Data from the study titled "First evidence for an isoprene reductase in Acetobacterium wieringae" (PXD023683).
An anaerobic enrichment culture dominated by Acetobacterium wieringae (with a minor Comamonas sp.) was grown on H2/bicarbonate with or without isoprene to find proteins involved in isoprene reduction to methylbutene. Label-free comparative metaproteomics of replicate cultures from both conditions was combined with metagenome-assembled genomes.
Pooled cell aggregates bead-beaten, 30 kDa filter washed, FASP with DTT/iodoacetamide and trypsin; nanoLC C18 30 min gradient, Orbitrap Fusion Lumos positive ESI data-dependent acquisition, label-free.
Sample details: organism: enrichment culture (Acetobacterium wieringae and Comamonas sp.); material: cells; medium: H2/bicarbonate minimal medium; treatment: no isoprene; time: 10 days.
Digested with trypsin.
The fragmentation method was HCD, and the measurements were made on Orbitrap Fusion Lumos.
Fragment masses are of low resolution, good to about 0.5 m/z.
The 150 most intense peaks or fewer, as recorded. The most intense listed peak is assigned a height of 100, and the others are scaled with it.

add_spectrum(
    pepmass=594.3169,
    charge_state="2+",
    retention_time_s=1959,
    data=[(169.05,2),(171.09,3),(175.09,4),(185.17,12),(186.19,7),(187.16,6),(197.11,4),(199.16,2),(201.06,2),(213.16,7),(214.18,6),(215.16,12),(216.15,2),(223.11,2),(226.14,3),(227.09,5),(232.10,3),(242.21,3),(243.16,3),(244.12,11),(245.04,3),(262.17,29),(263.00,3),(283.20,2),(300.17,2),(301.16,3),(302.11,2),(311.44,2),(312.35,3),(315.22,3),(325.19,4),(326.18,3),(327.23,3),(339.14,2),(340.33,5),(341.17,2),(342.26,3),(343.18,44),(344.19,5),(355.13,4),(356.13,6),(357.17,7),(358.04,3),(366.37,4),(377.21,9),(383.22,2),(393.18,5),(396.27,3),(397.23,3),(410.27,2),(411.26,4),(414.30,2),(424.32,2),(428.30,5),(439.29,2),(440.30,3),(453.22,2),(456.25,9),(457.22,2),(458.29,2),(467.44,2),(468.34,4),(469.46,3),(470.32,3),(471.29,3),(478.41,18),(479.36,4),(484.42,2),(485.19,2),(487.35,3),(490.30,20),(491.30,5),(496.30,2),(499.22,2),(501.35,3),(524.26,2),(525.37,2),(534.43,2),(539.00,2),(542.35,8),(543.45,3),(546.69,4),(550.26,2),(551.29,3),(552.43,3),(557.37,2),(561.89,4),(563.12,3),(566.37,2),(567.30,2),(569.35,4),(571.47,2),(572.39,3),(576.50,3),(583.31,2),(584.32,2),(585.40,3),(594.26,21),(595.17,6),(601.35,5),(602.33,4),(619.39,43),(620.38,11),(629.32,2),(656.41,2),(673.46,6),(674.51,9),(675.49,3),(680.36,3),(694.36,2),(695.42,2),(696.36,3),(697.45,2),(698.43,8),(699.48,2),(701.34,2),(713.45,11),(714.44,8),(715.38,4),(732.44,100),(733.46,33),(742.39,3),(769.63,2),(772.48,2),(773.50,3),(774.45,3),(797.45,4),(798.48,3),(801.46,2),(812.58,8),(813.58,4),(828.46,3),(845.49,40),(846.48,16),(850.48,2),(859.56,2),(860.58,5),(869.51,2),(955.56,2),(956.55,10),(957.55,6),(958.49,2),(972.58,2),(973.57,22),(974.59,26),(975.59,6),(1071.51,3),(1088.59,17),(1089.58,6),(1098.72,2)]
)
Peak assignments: y1 +R = 175.09, y2 +S = 262.17, y3 +D = 377.21, y4 +L = 490.30, y5 +E = 619.39, y6 +L = 732.44, y7 +I = 845.49, y8 +Q = 973.57, y9 +D = 1088.59, b2 +VD = 215.16, b3 +Q = 343.18, b4 +I = 456.25, b5 +L = 569.35, b6 +E = 698.43, y2-H2O = 244.12, y5-H2O = 601.35, y7-NH3 = 828.46, y8-H2O = 955.56, y8-NH3 = 956.55, y8-H2O²⁺ = 478.41, y9-NH3 = 1071.51, b2-H2O = 197.11, b3-H2O = 325.19, b4-NH3 = 439.29, b6-H2O = 680.36, a3 = 315.22, a4 = 428.30, b4 M+1 = 457.22, y4 M+1 = 491.30, y5 M+1 = 620.38, b6 M+1 = 699.48, y6 M+1 = 733.46, y7 M+1 = 846.48, y8-NH3 M+1 = 957.55, y9 M+1 = 1089.58
Candidate sequences:
  VDQILELDSR | 99%
Modified residues: none; Calculated monoisotopic mass: 1186.6194 Da; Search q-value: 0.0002; Measured neutral mass: 1186.619 Da